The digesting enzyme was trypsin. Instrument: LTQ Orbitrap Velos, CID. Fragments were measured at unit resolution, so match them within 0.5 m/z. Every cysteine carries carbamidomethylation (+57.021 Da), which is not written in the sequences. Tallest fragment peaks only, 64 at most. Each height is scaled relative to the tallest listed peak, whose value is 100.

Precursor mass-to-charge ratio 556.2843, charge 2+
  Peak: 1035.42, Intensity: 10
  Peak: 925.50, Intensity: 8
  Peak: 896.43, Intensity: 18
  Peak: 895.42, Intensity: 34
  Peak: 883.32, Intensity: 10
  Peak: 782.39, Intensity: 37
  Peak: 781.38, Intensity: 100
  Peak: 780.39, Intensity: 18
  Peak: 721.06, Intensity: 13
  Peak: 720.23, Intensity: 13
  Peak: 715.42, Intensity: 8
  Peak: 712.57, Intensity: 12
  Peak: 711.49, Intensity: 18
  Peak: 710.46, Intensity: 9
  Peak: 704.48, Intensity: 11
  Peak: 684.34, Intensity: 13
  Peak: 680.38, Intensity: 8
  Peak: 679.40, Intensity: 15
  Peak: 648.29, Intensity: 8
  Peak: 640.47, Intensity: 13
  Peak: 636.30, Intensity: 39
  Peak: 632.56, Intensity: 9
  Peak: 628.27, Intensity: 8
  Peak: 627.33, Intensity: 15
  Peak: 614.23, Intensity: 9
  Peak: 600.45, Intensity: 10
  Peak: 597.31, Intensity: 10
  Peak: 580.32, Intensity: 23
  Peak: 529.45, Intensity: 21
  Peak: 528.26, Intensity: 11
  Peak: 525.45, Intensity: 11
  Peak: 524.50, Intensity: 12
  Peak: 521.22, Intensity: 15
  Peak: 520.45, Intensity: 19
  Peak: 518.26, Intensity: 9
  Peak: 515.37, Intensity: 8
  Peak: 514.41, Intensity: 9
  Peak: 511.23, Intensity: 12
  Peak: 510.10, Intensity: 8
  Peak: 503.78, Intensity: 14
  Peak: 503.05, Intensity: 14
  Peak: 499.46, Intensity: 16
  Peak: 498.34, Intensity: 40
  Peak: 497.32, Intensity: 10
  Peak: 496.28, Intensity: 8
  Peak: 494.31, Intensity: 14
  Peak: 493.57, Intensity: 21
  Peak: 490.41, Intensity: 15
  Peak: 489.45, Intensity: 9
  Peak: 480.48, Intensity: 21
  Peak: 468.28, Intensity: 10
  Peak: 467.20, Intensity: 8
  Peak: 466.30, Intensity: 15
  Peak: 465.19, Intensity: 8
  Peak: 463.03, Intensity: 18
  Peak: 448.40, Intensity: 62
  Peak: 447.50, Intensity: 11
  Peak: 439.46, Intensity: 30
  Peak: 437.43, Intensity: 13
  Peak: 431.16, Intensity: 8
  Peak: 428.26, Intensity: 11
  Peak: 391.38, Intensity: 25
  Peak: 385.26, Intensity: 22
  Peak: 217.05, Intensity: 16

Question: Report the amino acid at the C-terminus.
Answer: Residue: arginine (R).

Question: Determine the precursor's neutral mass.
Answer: 1110.554 Da. Working: subtract the proton mass 1.00728 from the m/z, then multiply by 2.

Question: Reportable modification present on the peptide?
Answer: Yes. To be listed: a heavy SILAC label on R10.

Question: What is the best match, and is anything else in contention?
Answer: SENPGEISLR[Label:13C(6)15N(4)]
Posterior probability: 0.99

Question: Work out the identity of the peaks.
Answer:
  781.38 y7
  448.40 y8^2
  498.34 y4
  782.39 y7+i
  895.42 y8
  439.46 y8-18^2
  391.38 y7^2
  385.26 y3
  896.43 y8+i
  217.05 b2
  499.46 y4+i
  627.33 y5
  684.34 y6
  428.26 b4
  614.23 b6
  628.27 y5+i

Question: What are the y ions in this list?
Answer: y3, y4, y5, y6, y7 and y8.

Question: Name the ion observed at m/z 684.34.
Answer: The m/z 684.34 peak is y6, meaning the last 6 residues (GEISLR), charge 1+.

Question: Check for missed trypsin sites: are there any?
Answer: Missed sites: 0.